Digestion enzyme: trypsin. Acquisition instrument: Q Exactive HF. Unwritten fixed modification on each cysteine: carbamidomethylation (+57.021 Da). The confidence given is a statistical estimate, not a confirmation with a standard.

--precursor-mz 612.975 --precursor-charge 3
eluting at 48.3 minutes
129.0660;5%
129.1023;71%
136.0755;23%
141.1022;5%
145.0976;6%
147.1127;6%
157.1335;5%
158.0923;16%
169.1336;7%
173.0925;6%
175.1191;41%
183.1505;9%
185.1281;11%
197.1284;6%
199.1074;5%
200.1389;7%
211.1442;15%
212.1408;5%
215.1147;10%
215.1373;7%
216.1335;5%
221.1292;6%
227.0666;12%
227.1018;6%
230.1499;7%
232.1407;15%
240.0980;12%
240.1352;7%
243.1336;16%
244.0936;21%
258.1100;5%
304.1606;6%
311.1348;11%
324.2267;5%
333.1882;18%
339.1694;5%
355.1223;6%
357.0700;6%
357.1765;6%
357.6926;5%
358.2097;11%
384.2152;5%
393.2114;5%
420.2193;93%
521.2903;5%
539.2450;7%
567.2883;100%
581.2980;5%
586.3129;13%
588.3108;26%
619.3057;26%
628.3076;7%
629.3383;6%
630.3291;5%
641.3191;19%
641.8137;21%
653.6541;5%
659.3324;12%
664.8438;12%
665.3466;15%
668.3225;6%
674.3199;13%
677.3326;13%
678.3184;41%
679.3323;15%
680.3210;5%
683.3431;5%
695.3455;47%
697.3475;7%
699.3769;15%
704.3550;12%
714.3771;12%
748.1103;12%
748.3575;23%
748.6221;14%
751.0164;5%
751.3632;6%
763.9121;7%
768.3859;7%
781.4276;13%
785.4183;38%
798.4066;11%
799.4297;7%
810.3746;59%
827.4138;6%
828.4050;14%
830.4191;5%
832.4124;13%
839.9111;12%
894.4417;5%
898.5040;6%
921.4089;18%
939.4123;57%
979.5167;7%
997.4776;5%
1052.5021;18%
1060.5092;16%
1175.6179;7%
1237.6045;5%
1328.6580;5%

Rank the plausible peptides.
TKQVEQALEDQFSTGR
Est. probability: 0.98

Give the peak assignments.
| m/z | ion |
|---|---|
| 157.1335 | AL-CO internal |
| 158.0923 | y1-NH3 |
| 175.1191 | y1 |
| 185.1281 | AL internal |
| 212.1408 | b2-H2O |
| 215.1147 | y2-NH3 |
| 215.1373 | LE-CO internal |
| 230.1499 | b2 |
| 232.1407 | y2 |
| 240.0980 | EQ-H2O internal |
| 243.1336 | LE internal |
| 244.0936 | DQ internal |
| 258.1100 | EQ internal |
| 333.1882 | y3 |
| 339.1694 | y6-H2O 2+ |
| 357.1765 | QVE internal |
| 357.6926 | b6 2+ |
| 358.2097 | b3 |
| 393.2114 | b7 2+ |
| 420.2193 | y4 |
| 567.2883 | y5 |
| 677.3326 | y6-H2O |
| 678.3184 | y6-NH3 |
| 695.3455 | y6 |
| 697.3475 | b6-NH3 |
| 714.3771 | b6 |
| 768.3859 | b7-NH3 |
| 785.4183 | b7 |
| 810.3746 | y7 |
| 898.5040 | b8 |
| 921.4089 | y8-H2O |
| 939.4123 | y8 |
| 1052.5021 | y9 |